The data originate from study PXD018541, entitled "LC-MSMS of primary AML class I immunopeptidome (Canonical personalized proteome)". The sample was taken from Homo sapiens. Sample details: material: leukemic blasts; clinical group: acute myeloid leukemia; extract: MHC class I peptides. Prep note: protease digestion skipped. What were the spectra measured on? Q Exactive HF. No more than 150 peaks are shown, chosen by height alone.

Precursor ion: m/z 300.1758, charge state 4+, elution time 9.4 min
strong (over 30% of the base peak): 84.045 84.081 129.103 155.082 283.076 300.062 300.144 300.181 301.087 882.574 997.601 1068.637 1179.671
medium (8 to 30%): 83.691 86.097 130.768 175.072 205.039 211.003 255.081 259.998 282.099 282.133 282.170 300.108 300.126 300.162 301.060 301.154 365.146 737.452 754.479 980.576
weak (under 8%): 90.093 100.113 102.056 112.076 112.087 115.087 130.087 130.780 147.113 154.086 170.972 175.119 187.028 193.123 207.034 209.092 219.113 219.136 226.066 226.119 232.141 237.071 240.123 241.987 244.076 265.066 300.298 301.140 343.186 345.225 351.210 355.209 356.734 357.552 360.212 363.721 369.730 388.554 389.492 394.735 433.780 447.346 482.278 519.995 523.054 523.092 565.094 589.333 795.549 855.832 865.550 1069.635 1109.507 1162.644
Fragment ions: 84.045 immonium E-H2O | 84.081 immonium K-NH3 | 86.097 immonium L/I | 102.056 a1 | 112.087 immonium R-NH3 | 175.119 y1 | 232.141 y2 | 345.225 y3 | 737.452 y6-NH3 | 754.479 y6 | 865.550 y7-NH3 | 882.574 y7 | 980.576 y8-NH3 | 997.601 y8 | 1068.637 y9 | 1069.635 y9+i
Shortlist: {"EADKPRRLGR": "99%"}
Chemical formula: C49H88N20O15
Intensity explained: 31%
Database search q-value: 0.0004
Protein: Ribosome biogenesis protein NOP53 (NOP53, Q9NZM5)
Observed mass: 1196.674 Da
Order taken from the database: P5-R7